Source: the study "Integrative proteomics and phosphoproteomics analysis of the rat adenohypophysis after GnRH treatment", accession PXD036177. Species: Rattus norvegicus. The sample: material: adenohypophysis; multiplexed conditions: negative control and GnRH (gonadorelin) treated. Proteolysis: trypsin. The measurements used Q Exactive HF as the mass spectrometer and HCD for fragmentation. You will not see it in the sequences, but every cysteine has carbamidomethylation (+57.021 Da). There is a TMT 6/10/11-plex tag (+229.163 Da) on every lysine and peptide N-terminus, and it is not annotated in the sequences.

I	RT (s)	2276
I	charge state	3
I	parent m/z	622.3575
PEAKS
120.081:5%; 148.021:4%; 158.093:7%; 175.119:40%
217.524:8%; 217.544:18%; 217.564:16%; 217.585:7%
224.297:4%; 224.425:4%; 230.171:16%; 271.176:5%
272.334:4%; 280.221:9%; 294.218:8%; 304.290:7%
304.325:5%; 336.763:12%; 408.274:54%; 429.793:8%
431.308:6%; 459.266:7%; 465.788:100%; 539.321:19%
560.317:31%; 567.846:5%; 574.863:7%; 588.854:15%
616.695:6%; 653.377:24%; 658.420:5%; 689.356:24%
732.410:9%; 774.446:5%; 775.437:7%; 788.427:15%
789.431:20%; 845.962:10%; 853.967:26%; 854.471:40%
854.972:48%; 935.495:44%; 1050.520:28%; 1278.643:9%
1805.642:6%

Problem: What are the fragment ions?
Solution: 175.119 is y1; 459.266 is y4; 560.317 is y5; 689.356 is y6; 788.427 is y7; 935.495 is y8; 1050.520 is y9; 1278.643 is y11; 294.218 is b1++; 408.274 is b3++; 465.788 is b4++; 539.321 is b5++; 588.854 is b6++; 653.377 is b7++; 732.410 is b9++; 789.431 is b10++; 158.093 is y1-NH3; 271.176 is y2-NH3; 120.081 is imm F; 230.171 is tag ion

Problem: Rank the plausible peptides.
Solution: KLDDFVETGNIR
Confidence: confident, 99%

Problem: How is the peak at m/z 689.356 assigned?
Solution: Ion: y6. m/z: 689.356. Corresponds to the last 6 residues (ETGNIR), charge 1+.

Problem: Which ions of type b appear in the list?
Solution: b1, b3, b4, b5, b6, b7, b9 and b10.

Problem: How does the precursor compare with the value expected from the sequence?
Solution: Expected m/z 622.3559; deviation +2.5 ppm.